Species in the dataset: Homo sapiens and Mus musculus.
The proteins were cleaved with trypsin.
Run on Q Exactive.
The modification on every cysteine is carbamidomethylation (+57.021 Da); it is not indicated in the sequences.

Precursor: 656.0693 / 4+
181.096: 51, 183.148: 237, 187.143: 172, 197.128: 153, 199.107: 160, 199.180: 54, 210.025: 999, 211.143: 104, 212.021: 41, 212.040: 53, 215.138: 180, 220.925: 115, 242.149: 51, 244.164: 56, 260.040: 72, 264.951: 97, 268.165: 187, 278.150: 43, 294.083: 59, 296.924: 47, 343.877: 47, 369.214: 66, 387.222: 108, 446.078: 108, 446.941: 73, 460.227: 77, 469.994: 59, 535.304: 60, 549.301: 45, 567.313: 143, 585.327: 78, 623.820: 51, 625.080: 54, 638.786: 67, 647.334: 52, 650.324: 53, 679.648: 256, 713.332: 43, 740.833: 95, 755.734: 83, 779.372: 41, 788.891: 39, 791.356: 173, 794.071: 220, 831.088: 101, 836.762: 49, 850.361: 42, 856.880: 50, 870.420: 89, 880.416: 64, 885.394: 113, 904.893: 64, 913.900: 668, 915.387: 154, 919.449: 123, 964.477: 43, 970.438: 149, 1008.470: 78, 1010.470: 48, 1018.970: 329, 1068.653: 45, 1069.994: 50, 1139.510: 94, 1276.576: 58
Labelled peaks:
y_3-18(2+): 181.096
int. PL-28: 183.148
a_2: 187.143
b_2-18: 197.128
int. TP: 199.107
int. PL: 211.143
b_2: 215.138
b_3-18: 268.165
y_2: 278.150
b_4-18: 369.214
b_4: 387.222
y_4: 535.304
b_6-18: 567.313
b_6: 585.327
y_10(2+): 638.786
y_5: 650.324
y_18(3+): 679.648
y_19(3+): 713.332
y_12(2+): 740.833
y_6: 779.372
y_13(2+): 791.356
y_14(2+): 856.880
y_7: 880.416
y_15(2+): 885.394
y_16-18(2+): 904.893
y_16(2+): 913.900
y_17(2+): 970.438
y_8: 1008.470
y_18-17(2+): 1010.470
y_18(2+): 1018.970
y_9: 1139.510
y_10: 1276.576
Candidates, best first:
1. LTATPTPLGGMTGFHMQTEDRTMK	99%
Formula: C111H181N31O36S3
Mass error: +1.3 ppm
Intensity explained: 56%
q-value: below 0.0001
Measured neutral mass: 2620.248 Da
Order not shown by the fragments: L1-T2, A3-T4, G13-F14, R21-T22, M23-K24